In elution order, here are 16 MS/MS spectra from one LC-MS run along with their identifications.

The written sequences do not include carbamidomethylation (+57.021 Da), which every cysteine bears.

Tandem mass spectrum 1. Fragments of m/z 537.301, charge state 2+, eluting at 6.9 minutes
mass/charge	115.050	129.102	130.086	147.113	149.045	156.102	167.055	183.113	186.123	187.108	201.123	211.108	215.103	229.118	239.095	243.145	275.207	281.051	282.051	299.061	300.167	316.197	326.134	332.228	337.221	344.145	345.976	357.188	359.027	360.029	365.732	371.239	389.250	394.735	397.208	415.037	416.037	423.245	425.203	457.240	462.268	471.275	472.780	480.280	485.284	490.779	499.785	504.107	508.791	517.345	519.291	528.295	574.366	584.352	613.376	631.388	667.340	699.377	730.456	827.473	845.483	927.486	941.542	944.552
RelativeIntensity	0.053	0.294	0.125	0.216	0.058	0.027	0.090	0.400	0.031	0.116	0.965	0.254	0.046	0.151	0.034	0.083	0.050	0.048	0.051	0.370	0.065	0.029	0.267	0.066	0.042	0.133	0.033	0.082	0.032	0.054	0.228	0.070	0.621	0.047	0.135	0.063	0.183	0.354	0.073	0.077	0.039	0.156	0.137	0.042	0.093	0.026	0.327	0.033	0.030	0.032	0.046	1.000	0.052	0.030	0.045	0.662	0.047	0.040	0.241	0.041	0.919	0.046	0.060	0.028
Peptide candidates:
1) EVDVK[GG]GGKK (99%)
Mods: a diglycine remnant of ubiquitin on K5; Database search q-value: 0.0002; Measured neutral mass: 1072.587 Da
Fragment ions: GG internal (115.050) | y1-H2O (129.102) | y1-NH3 (130.086) | y1 (147.113) | GK internal (186.123) | VD-CO internal (187.108) | a2 (201.123) | b2-H2O (211.108) | VD internal (215.103) | b2 (229.118) | GGK internal (243.145) | y2 (275.207) | K[GG]G internal (300.167) | y5^2 (316.197) | b3-H2O (326.134) | y3 (332.228) | b3 (344.145) | K[GG]GG internal (357.188) | y6^2 (365.732) | y4-H2O (371.239) | y4 (389.250) | y7^2 (423.245) | b4-H2O (425.203) | DVK[GG] internal (457.240) | y8^2 (472.780) | K[GG]GGK internal (485.284) | p-H2O^2 (528.295) | y5 (631.388) | b5-H2O (667.340) | y6 (730.456) | y7-H2O (827.473) | y7 (845.483) | b8 (927.486) | y8 (944.552)

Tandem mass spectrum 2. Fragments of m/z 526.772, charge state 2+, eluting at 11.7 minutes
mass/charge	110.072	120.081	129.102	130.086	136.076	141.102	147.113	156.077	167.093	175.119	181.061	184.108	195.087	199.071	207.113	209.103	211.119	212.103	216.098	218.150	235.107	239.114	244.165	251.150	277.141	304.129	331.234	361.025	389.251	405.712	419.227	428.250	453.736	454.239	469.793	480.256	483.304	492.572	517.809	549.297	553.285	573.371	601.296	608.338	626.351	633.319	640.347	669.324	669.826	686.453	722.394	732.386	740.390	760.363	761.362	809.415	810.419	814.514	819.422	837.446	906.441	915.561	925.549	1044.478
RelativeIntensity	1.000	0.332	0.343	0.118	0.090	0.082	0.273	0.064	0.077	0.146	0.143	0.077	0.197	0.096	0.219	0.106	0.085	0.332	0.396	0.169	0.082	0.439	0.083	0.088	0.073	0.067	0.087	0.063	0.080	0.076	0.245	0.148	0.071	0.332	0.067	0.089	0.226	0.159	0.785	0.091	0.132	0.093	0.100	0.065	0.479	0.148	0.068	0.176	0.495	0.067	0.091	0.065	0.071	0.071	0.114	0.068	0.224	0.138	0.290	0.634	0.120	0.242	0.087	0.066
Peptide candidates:
1) SQPNPTPSPK (99%)
Mods: none; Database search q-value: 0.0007; Measured neutral mass: 1051.529 Da
Fragment ions: y1-H2O (129.102) | y1-NH3 (130.086) | y1 (147.113) | b2-NH3 (199.071) | b2 (216.098) | y2 (244.165) | y8^2 (419.227) | y4 (428.250) | y6-H2O (608.338) | y6 (626.351) | y7 (740.390) | y8 (837.446)

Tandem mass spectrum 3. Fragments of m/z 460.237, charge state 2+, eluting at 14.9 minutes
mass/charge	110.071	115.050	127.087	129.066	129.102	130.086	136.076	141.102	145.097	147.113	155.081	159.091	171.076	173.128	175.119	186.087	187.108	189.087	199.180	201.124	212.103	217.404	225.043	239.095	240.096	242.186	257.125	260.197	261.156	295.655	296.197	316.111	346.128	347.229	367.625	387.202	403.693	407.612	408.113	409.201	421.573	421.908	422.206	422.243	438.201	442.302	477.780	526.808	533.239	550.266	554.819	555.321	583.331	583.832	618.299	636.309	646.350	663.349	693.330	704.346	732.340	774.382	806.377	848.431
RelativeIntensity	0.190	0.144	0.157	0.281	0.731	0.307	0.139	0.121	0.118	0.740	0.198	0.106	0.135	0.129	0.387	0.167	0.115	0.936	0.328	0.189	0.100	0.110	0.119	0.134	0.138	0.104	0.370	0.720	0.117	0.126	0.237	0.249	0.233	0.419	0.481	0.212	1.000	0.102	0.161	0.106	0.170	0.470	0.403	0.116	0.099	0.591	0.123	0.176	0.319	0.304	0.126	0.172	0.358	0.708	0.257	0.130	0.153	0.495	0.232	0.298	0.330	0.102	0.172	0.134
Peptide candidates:
1) AGQLQGSMK (99%)
Mods: none; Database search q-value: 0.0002; Measured neutral mass: 918.459 Da
Fragment ions: b2 (129.066) | y1-H2O (129.102) | y1-NH3 (130.086) | y1 (147.113) | b3-NH3 (240.096) | b3 (257.125) | y7-H2O^2 (387.202) | y4 (422.206) | y5-NH3 (533.239) | y5 (550.266) | y6 (663.349) | y7-NH3 (774.382) | y8 (848.431)

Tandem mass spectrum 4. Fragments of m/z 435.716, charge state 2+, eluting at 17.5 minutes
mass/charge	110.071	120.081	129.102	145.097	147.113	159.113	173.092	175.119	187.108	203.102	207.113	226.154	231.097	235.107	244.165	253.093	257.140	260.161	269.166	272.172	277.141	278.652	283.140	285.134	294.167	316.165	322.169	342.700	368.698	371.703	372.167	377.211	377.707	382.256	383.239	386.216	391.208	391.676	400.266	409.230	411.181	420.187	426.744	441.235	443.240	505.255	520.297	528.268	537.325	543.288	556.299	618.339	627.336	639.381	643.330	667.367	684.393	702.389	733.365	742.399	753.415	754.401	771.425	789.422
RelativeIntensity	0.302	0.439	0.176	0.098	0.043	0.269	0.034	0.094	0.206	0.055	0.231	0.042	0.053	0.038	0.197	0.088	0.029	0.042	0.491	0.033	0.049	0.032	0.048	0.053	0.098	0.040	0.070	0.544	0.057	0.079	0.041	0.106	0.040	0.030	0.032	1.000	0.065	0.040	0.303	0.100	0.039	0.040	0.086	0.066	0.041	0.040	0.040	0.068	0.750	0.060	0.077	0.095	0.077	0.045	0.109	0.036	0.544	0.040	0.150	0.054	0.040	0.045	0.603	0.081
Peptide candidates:
1) HDLAQMR (90%)
Mods: none; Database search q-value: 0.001; Measured neutral mass: 869.417 Da
Fragment ions: immonium H (110.071) | y1 (175.119) | b2 (253.093) | b5^2 (283.140) | y4 (505.255) | y5 (618.339) | y6 (733.365)

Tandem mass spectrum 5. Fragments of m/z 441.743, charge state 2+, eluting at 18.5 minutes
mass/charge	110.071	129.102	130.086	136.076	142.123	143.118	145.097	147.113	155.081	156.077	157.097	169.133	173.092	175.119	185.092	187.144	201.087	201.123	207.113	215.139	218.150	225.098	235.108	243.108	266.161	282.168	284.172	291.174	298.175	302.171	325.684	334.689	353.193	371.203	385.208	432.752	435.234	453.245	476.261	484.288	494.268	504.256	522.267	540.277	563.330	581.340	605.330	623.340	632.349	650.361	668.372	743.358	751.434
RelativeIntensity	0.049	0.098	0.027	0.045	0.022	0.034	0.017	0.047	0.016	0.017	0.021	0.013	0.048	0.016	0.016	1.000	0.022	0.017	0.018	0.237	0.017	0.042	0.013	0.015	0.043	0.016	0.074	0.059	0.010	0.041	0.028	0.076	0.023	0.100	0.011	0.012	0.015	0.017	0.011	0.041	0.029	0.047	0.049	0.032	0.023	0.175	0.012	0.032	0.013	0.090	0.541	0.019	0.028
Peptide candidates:
1) MKEYLAK (90%)
Mods: none; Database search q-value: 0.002; Measured neutral mass: 881.471 Da
Fragment ions: y1-H2O (129.102) | y1-NH3 (130.086) | immonium Y (136.076) | y1 (147.113) | y2-NH3 (201.123) | y2 (218.150) | y5-H2O (605.330) | y5 (623.340) | y6 (751.434)
Further peaks fit a co-eluting peptide: TISPLSHK/2 at m/z 441.76, with b2 (215.139) | y2 (284.172) | b3 (302.171) | y3 (371.203) | y4 (484.288) | y5 (581.340) | y6 (668.372)

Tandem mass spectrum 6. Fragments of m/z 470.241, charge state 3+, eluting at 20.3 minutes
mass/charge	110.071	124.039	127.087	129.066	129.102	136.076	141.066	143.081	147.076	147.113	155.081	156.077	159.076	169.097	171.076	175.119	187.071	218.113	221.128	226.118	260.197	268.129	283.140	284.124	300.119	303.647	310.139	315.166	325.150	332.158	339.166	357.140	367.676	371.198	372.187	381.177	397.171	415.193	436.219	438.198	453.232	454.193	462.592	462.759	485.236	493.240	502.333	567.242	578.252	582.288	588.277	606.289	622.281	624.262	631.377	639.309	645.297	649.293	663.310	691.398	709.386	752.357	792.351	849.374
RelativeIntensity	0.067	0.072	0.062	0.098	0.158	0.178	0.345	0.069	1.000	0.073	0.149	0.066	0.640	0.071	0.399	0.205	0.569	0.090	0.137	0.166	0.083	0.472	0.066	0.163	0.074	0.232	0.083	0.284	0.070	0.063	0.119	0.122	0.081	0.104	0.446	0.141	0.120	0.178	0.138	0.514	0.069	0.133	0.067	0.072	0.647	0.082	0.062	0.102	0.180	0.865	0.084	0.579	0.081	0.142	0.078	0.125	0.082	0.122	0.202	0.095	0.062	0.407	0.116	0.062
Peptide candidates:
1) REEYAEEK[GG]LK (90%)
Mods: a diglycine remnant of ubiquitin on K8; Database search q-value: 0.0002; Measured neutral mass: 1407.701 Da
Fragment ions: y1-H2O (129.102) | immonium Y (136.076) | y1 (147.113) | y2 (260.197) | b5^2 (325.150) | b3 (415.193) | b7^2 (454.193) | y3 (502.333) | b4 (578.252) | y4 (631.377) | b5 (649.293)

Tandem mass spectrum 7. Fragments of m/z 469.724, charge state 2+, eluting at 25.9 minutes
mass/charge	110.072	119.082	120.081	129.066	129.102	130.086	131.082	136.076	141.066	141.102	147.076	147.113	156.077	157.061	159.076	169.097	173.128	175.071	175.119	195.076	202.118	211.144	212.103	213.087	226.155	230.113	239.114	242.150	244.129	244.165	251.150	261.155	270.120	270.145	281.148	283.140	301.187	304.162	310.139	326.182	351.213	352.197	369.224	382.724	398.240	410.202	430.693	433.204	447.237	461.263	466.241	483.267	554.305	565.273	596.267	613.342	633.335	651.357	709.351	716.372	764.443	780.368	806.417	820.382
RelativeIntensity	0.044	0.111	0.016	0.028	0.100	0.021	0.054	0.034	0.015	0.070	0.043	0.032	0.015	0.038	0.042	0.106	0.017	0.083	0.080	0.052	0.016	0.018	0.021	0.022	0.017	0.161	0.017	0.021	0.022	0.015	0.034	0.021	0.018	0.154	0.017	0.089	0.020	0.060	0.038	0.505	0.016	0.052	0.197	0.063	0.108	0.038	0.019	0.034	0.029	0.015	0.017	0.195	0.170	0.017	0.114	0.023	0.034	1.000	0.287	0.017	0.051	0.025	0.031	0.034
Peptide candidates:
1) SAM[Oxidation]SVWNK (90%)
Mods: oxidation on M3; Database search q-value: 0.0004; Measured neutral mass: 937.433 Da
Fragment ions: y1-H2O (129.102) | y1-NH3 (130.086) | a2 (131.082) | b2-H2O (141.066) | y1 (147.113) | b2 (159.076) | y2-NH3 (244.129) | y2 (261.155) | y3 (447.237) | y5 (633.335) | y6-CH4SO (716.372) | y6 (780.368)
Further peaks fit a co-eluting peptide: SSLPANPPR/2 at m/z 469.76, with b2 (175.071) | y1 (175.119) | y3 (369.224) | y4 (483.267) | y5 (554.305) | y6 (651.357) | y7 (764.443)

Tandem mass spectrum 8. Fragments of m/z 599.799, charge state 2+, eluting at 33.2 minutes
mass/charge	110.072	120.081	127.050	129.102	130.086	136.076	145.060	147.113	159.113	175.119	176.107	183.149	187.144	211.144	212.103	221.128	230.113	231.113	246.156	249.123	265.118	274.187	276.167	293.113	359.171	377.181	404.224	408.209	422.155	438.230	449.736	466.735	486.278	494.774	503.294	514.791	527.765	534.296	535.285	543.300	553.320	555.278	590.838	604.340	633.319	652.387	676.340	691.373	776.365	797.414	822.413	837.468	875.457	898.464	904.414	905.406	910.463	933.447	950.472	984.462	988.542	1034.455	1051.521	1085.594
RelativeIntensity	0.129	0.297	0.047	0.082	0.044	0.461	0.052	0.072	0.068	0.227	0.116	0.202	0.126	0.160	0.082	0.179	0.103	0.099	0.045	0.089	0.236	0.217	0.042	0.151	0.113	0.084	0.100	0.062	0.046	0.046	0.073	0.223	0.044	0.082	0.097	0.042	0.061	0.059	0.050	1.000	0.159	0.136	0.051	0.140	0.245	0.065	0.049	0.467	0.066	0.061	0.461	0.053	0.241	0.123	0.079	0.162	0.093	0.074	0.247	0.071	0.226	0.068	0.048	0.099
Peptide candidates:
1) FTQMSTVQTR (99%)
Mods: none; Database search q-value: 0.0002; Measured neutral mass: 1197.583 Da
Fragment ions: immonium F (120.081) | y1 (175.119) | a2 (221.128) | b2-H2O (231.113) | b2 (249.123) | y2 (276.167) | b3-H2O (359.171) | b3 (377.181) | y3 (404.224) | y8-H2O^2 (466.735) | y4 (503.294) | y5 (604.340) | y6 (691.373) | y7 (822.413) | y8-NH3 (933.447) | y8 (950.472) | y9 (1051.521)

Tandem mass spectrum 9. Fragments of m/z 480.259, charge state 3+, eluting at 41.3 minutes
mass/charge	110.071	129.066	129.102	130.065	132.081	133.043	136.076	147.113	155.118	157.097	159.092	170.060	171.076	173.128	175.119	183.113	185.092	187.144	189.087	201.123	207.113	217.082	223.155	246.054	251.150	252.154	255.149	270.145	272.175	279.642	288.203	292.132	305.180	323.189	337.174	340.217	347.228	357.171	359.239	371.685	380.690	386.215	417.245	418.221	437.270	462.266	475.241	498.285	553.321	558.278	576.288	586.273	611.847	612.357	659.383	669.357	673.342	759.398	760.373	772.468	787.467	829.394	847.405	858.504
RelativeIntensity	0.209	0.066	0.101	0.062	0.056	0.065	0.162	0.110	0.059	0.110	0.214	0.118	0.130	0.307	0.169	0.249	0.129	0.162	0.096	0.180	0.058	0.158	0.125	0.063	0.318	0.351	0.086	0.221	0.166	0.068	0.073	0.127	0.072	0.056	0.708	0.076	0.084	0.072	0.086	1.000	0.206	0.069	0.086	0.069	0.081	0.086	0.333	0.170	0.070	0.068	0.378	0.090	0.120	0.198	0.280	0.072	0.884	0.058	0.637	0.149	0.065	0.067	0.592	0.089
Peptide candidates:
1) TDAGVHAAGNVVSLK (90%)
Mods: none; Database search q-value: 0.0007; Measured neutral mass: 1437.755 Da
Fragment ions: immonium H (110.071) | y1-H2O (129.102) | y1 (147.113) | a2 (189.087) | b2 (217.082) | y3 (347.228) | y10^2 (498.285) | y13^2 (611.847) | y14^2 (669.357) | y8 (787.467) | y9 (858.504)
Further peaks fit a co-eluting peptide: LSSPTGGWR/2 at m/z 480.75, with y1 (175.119) | b2 (201.123) | y3 (418.221) | y4 (475.241) | y5 (576.288) | y6 (673.342) | y7 (760.373) | y8 (847.405)

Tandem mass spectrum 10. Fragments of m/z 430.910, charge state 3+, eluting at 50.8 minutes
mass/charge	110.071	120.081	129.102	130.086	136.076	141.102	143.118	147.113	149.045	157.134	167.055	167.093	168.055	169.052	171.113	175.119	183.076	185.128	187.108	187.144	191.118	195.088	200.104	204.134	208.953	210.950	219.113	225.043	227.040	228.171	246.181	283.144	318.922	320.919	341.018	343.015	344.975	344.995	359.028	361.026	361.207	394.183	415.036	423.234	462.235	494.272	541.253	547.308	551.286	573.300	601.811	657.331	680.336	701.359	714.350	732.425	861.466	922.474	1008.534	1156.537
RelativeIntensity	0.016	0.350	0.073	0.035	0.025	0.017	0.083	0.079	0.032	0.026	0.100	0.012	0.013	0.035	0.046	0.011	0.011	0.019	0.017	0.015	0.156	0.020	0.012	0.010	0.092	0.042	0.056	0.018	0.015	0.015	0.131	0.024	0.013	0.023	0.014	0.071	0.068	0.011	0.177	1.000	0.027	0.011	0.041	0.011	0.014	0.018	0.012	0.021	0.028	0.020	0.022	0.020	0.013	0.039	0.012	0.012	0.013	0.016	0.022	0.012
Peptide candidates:
1) LAALGEK[GG]AFTR (90%)
Mods: a diglycine remnant of ubiquitin on K7; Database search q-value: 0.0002; Measured neutral mass: 1289.708 Da
Fragment ions: immonium F (120.081) | a2 (157.134) | y1 (175.119) | b2 (185.128) | a3 (228.171) | y3 (423.234) | y4 (494.272) | y7 (922.474)

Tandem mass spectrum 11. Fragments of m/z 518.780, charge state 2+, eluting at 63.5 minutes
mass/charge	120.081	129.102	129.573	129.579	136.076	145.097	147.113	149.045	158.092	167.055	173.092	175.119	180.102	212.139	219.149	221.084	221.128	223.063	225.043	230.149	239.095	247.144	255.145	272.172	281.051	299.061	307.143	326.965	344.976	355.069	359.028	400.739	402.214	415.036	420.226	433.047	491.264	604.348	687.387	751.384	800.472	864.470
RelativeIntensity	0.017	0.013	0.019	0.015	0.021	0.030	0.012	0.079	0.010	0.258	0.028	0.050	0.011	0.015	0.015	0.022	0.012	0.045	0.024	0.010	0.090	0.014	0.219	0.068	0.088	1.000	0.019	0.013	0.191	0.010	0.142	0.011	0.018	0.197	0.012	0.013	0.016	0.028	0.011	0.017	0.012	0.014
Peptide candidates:
1) TALM[Oxidation]LALCK (90%)
Mods: oxidation on M4; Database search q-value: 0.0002; Measured neutral mass: 1035.545 Da
Fragment ions: y1-H2O (129.102) | a2 (145.097) | y1 (147.113) | b2 (173.092) | y2 (307.143) | y3-H2O (402.214) | y3 (420.226) | y4 (491.264) | y5 (604.348) | y6-CH4SO (687.387) | y6 (751.384) | y7-CH4SO (800.472) | y7 (864.470)

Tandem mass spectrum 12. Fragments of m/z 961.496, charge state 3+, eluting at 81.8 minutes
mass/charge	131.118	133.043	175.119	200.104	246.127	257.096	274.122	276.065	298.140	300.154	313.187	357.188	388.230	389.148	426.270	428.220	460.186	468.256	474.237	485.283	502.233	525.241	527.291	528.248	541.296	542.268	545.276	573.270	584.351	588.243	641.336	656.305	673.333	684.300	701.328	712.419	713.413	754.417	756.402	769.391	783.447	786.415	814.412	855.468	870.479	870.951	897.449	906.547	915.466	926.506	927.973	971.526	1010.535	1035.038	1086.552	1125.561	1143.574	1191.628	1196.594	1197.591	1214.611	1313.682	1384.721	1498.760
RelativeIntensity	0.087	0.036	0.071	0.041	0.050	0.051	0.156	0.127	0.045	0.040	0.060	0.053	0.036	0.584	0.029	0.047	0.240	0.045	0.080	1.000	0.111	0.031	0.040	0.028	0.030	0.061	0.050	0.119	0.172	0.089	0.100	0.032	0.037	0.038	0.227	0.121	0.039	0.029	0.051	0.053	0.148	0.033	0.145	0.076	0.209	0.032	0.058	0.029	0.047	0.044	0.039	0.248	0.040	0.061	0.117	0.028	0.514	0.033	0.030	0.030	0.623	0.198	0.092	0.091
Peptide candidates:
1) ICDLAQITINK[GG]NAVAGDTSAQVPGGVR (99%)
Mods: a diglycine remnant of ubiquitin on K11; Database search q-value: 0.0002; Measured neutral mass: 2881.466 Da
Fragment ions: immonium C(cam) (133.043) | y1 (175.119) | AQ internal (200.104) | a2 (246.127) | b2 (274.122) | CD internal (276.065) | DLA internal (300.154) | LAQ internal (313.187) | NK[GG] internal (357.188) | y4 (388.230) | b3 (389.148) | LAQI internal (426.270) | CDLA internal (460.186) | y5-NH3 (468.256) | a4 (474.237) | y5 (485.283) | b4 (502.233) | K[GG]NAV internal (527.291) | NK[GG]NA internal (542.268) | a5 (545.276) | b5 (573.270) | y6 (584.351) | a6 (673.333) | b6-NH3 (684.300) | b6 (701.328) | y8 (783.447) | a7 (786.415) | b7 (814.412) | y9 (870.479) | y17^2 (870.951) | b8-H2O (897.449) | b8 (915.466) | y18^2 (927.973) | y10 (971.526) | b9-H2O (1010.535) | y20^2 (1035.038) | y11 (1086.552) | b10-NH3 (1125.561) | y12 (1143.574) | y13-H2O (1196.594) | y13-NH3 (1197.591) | y13 (1214.611) | y14 (1313.682) | b11 (1384.721) | b12 (1498.760)

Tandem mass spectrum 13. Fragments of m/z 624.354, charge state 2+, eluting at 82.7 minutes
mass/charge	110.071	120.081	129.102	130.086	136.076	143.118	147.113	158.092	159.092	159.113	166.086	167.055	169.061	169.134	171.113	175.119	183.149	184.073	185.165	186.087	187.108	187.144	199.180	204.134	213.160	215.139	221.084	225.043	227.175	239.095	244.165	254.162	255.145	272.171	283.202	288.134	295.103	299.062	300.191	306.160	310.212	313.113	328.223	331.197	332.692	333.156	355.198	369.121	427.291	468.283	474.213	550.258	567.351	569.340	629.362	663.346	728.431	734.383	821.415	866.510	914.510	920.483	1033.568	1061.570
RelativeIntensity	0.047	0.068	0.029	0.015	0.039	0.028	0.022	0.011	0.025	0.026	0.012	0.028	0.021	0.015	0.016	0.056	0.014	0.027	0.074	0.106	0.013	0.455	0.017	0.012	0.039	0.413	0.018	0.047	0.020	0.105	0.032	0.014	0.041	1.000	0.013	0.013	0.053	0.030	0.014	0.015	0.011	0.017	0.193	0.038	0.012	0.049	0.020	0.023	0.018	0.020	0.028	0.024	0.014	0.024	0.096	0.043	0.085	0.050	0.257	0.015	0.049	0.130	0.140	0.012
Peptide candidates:
1) TILVSALYDPR (99%)
Mods: none; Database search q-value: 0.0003; Measured neutral mass: 1246.693 Da
Fragment ions: immonium Y (136.076) | y1-NH3 (158.092) | VS-CO internal (159.113) | y1 (175.119) | LV-CO internal (185.165) | VS internal (187.108) | a2 (187.144) | IL-CO internal (199.180) | LV internal (213.160) | b2 (215.139) | IL internal (227.175) | y2-H2O (254.162) | y2-NH3 (255.145) | y2 (272.171) | LVS internal (300.191) | b3-H2O (310.212) | b3 (328.223) | b4 (427.291) | y4 (550.258) | b6-H2O (567.351) | y5 (663.346) | y6 (734.383) | y7 (821.415) | y8 (920.483) | y9 (1033.568)

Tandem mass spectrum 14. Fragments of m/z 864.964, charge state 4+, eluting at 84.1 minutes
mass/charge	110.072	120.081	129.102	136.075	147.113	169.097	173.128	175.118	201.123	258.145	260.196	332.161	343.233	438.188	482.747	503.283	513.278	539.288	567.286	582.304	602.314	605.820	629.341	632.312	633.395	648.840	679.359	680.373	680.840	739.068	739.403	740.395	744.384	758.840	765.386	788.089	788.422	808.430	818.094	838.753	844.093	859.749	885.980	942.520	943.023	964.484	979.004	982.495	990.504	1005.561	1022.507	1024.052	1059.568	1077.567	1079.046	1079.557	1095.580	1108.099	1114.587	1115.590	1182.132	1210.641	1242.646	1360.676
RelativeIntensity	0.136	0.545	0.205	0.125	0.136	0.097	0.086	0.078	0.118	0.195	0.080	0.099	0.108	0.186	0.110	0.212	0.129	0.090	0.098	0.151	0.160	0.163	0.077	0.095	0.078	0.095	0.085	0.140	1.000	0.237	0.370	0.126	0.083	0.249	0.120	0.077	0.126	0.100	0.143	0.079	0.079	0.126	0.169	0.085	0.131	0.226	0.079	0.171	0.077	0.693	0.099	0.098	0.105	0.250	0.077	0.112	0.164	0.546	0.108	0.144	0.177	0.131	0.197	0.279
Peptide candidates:
1) LSQTHLQSSIFPAYIHYLSHKPSTSPLYIK (99%)
Mods: none; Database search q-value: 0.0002; Measured neutral mass: 3455.827 Da
Fragment ions: immonium H (110.072) | immonium F (120.081) | y1-H2O (129.102) | immonium Y (136.075) | y1 (147.113) | PA internal (169.097) | a2 (173.128) | b2 (201.123) | y2 (260.196) | PAY internal (332.161) | b9-H2O^2 (482.747) | y9^2 (503.283) | b10-H2O^2 (539.288) | b5 (567.286) | PAYIH internal (582.304) | y5 (633.395) | b6 (680.373) | y19^3 (739.068) | y19^3 M+1 (739.403) | y20^3 (788.089) | y20^3 M+1 (788.422) | b7 (808.430) | b21^3 (818.094) | y15^2 (885.980) | y16^2 (942.520) | y16^2 M+1 (943.023) | b9-H2O (964.484) | b9 (982.495) | y9 (1005.561) | y17^2 (1024.052) | y18^2 (1059.568) | b10-H2O (1077.567) | b10 (1095.580) | y19^2 (1108.099) | b11 (1242.646)

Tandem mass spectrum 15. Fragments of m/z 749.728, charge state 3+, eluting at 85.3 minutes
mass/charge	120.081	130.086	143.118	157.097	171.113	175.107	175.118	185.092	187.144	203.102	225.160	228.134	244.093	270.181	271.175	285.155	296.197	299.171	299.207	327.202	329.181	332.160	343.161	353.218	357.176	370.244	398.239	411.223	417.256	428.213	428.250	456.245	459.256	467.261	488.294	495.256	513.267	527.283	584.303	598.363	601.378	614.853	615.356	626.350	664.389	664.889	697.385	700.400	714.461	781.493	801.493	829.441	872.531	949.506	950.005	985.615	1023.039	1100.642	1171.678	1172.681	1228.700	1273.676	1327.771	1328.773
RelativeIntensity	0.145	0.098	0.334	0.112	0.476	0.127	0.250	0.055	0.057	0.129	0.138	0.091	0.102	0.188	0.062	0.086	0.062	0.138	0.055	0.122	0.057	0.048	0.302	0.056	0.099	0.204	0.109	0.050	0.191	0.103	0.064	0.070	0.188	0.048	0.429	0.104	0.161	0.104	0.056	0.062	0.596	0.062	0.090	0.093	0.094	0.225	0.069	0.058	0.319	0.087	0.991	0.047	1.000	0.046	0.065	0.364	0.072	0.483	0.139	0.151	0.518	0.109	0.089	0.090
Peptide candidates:
1) TTFSSLLSHPAYIEAGLPQSK (90%)
Mods: none; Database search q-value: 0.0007; Measured neutral mass: 2246.162 Da
Fragment ions: immonium F (120.081) | y1-NH3 (130.086) | a2 (175.107) | b2-H2O (185.092) | b2 (203.102) | b3-H2O (332.160) | y4 (459.256) | y7 (700.400) | y8 (829.441) | y18^2 (949.506) | y18^2 M+1 (950.005) | y19^2 (1023.039) | y12 (1273.676)

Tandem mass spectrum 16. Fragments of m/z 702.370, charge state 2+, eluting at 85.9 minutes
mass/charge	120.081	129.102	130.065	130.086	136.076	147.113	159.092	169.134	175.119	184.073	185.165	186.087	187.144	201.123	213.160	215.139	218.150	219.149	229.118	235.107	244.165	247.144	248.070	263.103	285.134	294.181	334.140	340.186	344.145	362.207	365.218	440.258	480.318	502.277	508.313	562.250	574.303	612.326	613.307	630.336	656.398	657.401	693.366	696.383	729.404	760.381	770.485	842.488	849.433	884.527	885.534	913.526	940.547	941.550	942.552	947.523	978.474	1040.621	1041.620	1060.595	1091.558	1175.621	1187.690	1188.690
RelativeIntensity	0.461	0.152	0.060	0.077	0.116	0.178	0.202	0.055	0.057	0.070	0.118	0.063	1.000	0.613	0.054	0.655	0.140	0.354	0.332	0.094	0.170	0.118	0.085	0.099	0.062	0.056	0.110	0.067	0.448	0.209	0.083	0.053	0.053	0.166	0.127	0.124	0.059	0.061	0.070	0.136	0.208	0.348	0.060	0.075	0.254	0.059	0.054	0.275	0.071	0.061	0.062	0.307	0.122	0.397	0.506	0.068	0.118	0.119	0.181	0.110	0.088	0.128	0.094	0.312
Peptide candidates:
1) DLDFALVQHFAK (99%)
Mods: none; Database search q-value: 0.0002; Measured neutral mass: 1402.725 Da
Fragment ions: immonium F (120.081) | y1-H2O (129.102) | y1-NH3 (130.086) | y1 (147.113) | a2 (201.123) | y2 (218.150) | b2 (229.118) | DFA internal (334.140) | b3 (344.145) | y3 (365.218) | y4 (502.277) | b5 (562.250) | y5-NH3 (613.307) | y5 (630.336) | p-H2O^2 (693.366) | y6 (729.404) | y7 (842.488) | y8 (913.526) | y9 (1060.595) | y10 (1175.621)

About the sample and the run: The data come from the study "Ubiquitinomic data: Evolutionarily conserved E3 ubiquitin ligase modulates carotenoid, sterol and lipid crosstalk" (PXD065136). Sample from Phaffia rhodozyma. Experimental condition: strain: CBS 6938; genotype: wild type; material: cells; time: 12 h culture; extract: K-ε-GG ubiquitin remnant peptide enrichment. The proteins were cleaved with trypsin. Fragmentation was carried out by HCD, with Q Exactive HF-X as the instrument.